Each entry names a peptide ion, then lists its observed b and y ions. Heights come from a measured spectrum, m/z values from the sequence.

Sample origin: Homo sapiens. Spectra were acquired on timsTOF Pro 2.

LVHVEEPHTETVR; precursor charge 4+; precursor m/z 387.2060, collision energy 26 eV
274.187 0.510 y2; 371.696 1.000 y6^2; 375.235 0.531 y3; 504.278 0.406 y4; 578.330 0.573 b5
605.325 0.948 y5; 742.384 0.615 y6; 839.437 0.375 y7; 968.480 0.760 y8

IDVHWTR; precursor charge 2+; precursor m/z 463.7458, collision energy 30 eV
276.167 0.395 y2; 462.246 1.000 y3; 465.246 0.350 b4; 599.305 0.772 y4; 698.373 0.855 y5
813.400 0.800 y6

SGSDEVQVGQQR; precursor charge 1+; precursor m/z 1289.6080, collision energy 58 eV
488.258 0.946 y4; 587.326 1.000 y5; 943.496 0.411 y8; 987.438 0.750 b10; 1058.522 0.714 y9
1115.496 0.196 b11; 1145.555 0.464 y10

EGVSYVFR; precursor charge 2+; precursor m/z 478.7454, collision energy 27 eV
322.187 0.359 y2; 421.256 0.222 y3; 536.235 0.030 b5; 584.319 0.359 y4; 671.351 1.000 y5
770.420 0.123 y6; 827.441 0.178 y7

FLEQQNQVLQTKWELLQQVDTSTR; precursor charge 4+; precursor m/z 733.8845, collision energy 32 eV
464.246 0.674 y4; 579.273 1.000 y5; 678.342 0.958 y6; 806.400 0.596 y7; 886.952 0.624 b14^2
888.421 0.156 b7; 934.459 0.298 y8; 943.494 0.397 b15^2; 973.521 0.397 y16^2; 987.489 0.347 b8
1000.036 0.518 b16^2; 1064.065 0.546 b17^2; 1087.084 0.454 y18^2; 1100.573 0.468 b9; 1160.627 0.213 y10
1289.670 0.305 y11

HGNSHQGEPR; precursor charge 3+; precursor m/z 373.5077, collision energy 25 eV
272.172 0.963 y2; 309.131 0.901 b3; 396.163 0.481 b4; 458.236 1.000 y4; 462.718 0.827 y8^2
491.228 0.988 y9^2; 533.221 0.580 b5; 586.294 0.457 y5